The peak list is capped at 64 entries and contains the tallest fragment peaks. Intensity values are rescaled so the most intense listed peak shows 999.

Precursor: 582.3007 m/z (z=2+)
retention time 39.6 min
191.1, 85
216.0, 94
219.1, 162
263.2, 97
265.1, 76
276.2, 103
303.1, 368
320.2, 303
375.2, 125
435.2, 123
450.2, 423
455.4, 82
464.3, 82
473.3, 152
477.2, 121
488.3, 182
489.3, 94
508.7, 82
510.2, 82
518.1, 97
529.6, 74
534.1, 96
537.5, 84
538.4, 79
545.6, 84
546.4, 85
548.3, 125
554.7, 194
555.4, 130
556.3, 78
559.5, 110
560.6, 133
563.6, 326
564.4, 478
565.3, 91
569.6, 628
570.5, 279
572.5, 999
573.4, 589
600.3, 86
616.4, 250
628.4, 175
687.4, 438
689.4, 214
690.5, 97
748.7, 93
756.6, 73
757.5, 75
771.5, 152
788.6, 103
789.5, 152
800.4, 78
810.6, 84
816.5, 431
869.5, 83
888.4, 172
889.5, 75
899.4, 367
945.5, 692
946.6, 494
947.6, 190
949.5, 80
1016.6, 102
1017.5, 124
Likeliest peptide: FAEEAQLVEK
Chance of being right: 99%
Mass error: -0.1 ppm
Matched intensity: 35%
Protein's organism: Butyrivibrio fibrisolvens
Precursor neutral mass: 1162.587 Da
Stretches of unproven order: none
Ions assigned:
191.1, 85 = a2
216.0, 94 = ?
219.1, 162 = b2
263.2, 97 = ?
265.1, 76 = ?
276.2, 103 = y2
303.1, 368 = ?
320.2, 303 = a3
375.2, 125 = y3
435.2, 123 = ?
450.2, 423 = ?
455.4, 82 = ?
464.3, 82 = ?
473.3, 152 = y8++
477.2, 121 = b4
488.3, 182 = y4
489.3, 94 = ?
508.7, 82 = y9++
510.2, 82 = ?
518.1, 97 = ?
529.6, 74 = ?
534.1, 96 = ?
537.5, 84 = ?
538.4, 79 = ?
545.6, 84 = ?
546.4, 85 = ?
548.3, 125 = b5
554.7, 194 = ?
555.4, 130 = ?
556.3, 78 = ?
559.5, 110 = ?
560.6, 133 = ?
563.6, 326 = ?
564.4, 478 = ?
565.3, 91 = ?
569.6, 628 = ?
570.5, 279 = ?
572.5, 999 = ?
573.4, 589 = ?
600.3, 86 = ?
616.4, 250 = y5
628.4, 175 = ?
687.4, 438 = y6
689.4, 214 = ?
690.5, 97 = ?
748.7, 93 = ?
756.6, 73 = ?
757.5, 75 = ?
771.5, 152 = ?
788.6, 103 = ?
789.5, 152 = b7
800.4, 78 = ?
810.6, 84 = ?
816.5, 431 = y7
869.5, 83 = ?
888.4, 172 = b8
889.5, 75 = b8 isotope
899.4, 367 = ?
945.5, 692 = y8
946.6, 494 = y8 isotope
947.6, 190 = ?
949.5, 80 = ?
1016.6, 102 = y9
1017.5, 124 = b9

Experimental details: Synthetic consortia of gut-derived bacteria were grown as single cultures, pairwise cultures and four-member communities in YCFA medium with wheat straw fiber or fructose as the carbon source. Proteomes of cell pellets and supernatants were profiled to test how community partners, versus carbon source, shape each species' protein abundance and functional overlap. Sample details: medium: YCFA medium. Protease used: trypsin. The fragments were produced by CID. Expect fragment mass errors of up to 0.5 m/z.